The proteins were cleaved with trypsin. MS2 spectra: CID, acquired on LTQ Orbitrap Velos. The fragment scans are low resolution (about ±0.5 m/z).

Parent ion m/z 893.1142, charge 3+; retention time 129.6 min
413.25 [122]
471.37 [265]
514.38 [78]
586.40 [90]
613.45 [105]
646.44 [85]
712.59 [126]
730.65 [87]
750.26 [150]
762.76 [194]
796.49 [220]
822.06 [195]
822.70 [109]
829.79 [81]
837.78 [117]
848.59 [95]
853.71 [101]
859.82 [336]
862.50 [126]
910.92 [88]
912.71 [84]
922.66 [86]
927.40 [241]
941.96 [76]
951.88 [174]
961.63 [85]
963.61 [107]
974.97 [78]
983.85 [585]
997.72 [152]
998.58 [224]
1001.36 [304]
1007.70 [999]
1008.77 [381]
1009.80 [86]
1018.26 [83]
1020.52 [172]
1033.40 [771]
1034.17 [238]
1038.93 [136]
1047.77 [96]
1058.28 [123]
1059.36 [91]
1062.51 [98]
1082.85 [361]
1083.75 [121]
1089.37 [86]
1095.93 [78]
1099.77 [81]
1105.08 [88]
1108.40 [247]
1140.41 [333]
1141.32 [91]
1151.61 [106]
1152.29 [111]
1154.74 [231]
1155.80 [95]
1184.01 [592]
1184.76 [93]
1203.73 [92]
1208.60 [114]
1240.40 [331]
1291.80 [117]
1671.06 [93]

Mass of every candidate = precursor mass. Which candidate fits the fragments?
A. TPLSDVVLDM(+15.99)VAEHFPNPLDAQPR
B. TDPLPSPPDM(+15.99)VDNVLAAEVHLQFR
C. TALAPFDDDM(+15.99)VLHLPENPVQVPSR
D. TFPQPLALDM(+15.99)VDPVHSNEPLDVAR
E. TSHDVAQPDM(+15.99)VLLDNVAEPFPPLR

Candidate A. How many b and y ions does each candidate match? 21 for A, 3 for B, 3 for C, 3 for D and 3 for E.

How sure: 99%
Assigned peaks: 471.37 [y4], 514.38 [b5], 586.40 [y5], 613.45 [b6], 646.44 [y11^2], 712.59 [b7], 762.76 [b14^2], 796.49 [y7], 859.82 [y23^3], 922.66 [b9-18], 927.40 [y16^2], 983.85 [y17^2], 1007.70 [y9], 1008.77 [y9+i], 1033.40 [y18^2], 1082.85 [y19^2], 1140.41 [y20^2], 1154.74 [y10], 1155.80 [y10+i], 1184.01 [y21^2], 1203.73 [b22^2], 1240.40 [y22^2], 1291.80 [y11], 1671.06 [b15]